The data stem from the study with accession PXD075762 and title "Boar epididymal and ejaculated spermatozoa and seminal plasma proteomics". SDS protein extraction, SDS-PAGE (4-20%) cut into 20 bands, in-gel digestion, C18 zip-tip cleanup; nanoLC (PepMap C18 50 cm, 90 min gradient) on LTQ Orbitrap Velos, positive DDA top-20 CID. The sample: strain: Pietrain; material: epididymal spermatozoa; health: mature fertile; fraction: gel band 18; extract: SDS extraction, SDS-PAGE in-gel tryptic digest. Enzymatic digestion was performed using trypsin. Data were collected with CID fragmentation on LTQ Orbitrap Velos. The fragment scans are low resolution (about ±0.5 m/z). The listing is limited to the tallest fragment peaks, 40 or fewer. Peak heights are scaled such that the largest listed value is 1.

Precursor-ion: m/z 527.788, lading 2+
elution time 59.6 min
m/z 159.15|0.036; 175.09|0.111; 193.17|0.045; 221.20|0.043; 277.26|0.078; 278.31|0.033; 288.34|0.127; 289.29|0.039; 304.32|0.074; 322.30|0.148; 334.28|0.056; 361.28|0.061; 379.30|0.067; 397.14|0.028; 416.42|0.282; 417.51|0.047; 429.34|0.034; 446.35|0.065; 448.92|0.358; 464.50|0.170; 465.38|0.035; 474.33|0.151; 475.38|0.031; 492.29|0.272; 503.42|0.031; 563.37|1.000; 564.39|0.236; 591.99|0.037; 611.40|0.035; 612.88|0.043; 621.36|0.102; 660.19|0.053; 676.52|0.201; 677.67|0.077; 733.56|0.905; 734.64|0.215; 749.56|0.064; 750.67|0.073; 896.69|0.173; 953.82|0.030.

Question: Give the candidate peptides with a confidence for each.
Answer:
1. TGYGLFQIR | very high, 99%

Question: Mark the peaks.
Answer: 563.37 [y4], 733.56 [y6], 448.92 [y7^2], 416.42 [y3], 492.29 [b5], 564.39 [y4 M+1], 734.64 [y6 M+1], 676.52 [y5], 896.69 [y7], 474.33 [b5-H2O], 322.30 [b3], 288.34 [y2], 175.09 [y1], 621.36 [b6-H2O], 677.67 [y5 M+1], 304.32 [b3-H2O], 379.30 [b4], 749.56 [b7-H2O], 361.28 [b4-H2O], 417.51 [y3 M+1], 159.15 [b2], 611.40 [a6]